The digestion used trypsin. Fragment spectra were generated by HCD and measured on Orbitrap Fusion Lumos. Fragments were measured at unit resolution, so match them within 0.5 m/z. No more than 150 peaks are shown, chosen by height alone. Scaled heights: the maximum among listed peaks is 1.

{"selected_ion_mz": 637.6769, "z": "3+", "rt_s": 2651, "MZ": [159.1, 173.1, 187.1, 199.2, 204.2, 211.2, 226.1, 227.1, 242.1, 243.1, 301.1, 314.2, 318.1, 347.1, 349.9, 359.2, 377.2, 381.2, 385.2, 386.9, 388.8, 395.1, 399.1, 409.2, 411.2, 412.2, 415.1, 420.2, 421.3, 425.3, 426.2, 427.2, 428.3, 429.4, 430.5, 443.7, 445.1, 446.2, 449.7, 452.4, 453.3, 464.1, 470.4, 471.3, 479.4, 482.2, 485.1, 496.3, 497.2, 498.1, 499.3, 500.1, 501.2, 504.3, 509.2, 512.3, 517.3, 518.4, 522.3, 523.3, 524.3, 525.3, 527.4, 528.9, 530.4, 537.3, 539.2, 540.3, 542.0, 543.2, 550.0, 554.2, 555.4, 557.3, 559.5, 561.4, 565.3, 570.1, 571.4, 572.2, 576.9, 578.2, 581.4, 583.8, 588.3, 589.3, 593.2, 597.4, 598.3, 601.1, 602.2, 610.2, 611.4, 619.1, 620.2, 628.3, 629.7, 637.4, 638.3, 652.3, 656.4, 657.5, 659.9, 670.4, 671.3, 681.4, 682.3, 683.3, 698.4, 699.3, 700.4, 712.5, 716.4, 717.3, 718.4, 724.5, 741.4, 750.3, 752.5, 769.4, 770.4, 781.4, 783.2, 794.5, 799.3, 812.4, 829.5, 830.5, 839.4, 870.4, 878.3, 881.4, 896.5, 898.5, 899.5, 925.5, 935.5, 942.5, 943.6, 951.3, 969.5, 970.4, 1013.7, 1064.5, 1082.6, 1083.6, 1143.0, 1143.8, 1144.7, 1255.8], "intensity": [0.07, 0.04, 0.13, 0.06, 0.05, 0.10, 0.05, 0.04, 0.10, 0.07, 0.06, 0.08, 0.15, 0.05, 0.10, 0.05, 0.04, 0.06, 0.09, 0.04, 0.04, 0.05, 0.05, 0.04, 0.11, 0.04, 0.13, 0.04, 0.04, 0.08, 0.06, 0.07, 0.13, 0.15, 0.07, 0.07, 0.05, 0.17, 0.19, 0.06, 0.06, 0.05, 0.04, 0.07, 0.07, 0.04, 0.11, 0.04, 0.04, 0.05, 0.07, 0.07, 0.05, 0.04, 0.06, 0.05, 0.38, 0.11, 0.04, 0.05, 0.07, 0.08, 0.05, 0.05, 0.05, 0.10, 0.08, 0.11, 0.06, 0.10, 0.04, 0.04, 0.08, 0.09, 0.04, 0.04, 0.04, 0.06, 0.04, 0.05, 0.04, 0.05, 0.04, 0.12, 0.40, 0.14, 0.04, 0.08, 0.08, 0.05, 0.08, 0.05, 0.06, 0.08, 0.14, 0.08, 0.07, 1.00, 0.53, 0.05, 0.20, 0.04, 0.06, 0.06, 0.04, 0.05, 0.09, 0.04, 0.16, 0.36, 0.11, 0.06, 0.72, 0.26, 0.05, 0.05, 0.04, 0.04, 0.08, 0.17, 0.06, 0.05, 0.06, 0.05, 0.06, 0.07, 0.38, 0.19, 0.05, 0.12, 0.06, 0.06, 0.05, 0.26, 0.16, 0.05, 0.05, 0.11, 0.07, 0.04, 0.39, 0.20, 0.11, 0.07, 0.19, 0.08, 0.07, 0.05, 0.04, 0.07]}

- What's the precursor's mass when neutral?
  The expression (m/z − 1.00728) × 3 evaluates to 1910.009 Da.

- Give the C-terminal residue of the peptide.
  Residue: lysine (K).

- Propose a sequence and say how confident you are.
  VSGDSPIIEALIQAAQNGK [0.99]

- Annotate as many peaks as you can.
  159.1  a2
204.2  y2
226.1  b3-18
301.1  y3-17
318.1  y3
359.2  b4
428.3  y4-18 or b5-18
446.2  b5 or y4
449.7  b9^2
499.3  y5-18
517.3  y5
518.4  y5 isotope
525.3  b6-18
543.2  b6
588.3  y6
589.3  y6 isotope
598.3  b12^2
628.3  y12^2 or a7
656.4  b7
657.5  b7 isotope
699.3  y7-17
700.4  y7-17 isotope
716.4  y7
717.3  y7 isotope
769.4  b8
770.4  b8 isotope
829.5  y8
830.5  y8 isotope
898.5  b9
899.5  b9 isotope
942.5  y9
943.6  y9 isotope
969.5  b10
970.4  b10 isotope
1082.6  b11
1083.6  b11 isotope
1255.8  y12